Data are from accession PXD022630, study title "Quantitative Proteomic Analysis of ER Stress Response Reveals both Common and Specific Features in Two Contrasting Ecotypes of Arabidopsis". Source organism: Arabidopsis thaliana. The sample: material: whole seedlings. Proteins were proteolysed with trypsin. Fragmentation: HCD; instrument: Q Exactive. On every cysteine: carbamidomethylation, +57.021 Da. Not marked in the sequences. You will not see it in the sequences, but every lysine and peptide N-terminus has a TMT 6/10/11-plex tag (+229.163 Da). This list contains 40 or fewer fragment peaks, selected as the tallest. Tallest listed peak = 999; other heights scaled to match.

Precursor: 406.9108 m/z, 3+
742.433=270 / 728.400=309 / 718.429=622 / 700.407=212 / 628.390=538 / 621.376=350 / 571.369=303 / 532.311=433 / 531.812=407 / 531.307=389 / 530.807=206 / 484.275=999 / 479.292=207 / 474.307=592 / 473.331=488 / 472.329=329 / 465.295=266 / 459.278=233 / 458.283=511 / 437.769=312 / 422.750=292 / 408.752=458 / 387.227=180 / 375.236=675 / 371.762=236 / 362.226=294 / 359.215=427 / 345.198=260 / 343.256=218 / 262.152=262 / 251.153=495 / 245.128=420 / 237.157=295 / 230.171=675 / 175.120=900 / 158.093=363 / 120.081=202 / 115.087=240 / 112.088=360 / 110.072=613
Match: DRPFVLSR (prob. 90%)
Modifications: only the fixed ones; Mass error: +1.8 ppm; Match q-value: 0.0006; Neutral mass: 1217.711 Da
Fragment matches:
742.433=270 = ? / 728.400=309 = b4-NH3 / 718.429=622 = y6 / 700.407=212 = ? / 628.390=538 = ? / 621.376=350 = y5 / 571.369=303 = ? / 532.311=433 = ? / 531.812=407 = ? / 531.307=389 = ? / 530.807=206 = ? / 484.275=999 = b2-NH3 / 479.292=207 = b6++ / 474.307=592 = y4 / 473.331=488 = ? / 472.329=329 = ? / 465.295=266 = ? / 459.278=233 = ? / 458.283=511 = ? / 437.769=312 = y7++ / 422.750=292 = b5++ / 408.752=458 = ? / 387.227=180 = ? / 375.236=675 = y3 / 371.762=236 = ? / 362.226=294 = ? / 359.215=427 = ? / 345.198=260 = b1 / 343.256=218 = ? / 262.152=262 = y2 / 251.153=495 = b2++ / 245.128=420 = y2-NH3 / 237.157=295 = ? / 230.171=675 = cleaved tag / 175.120=900 = y1 / 158.093=363 = y1-NH3 / 120.081=202 = imm F / 115.087=240 = ? / 112.088=360 = imm R-NH3 / 110.072=613 = ?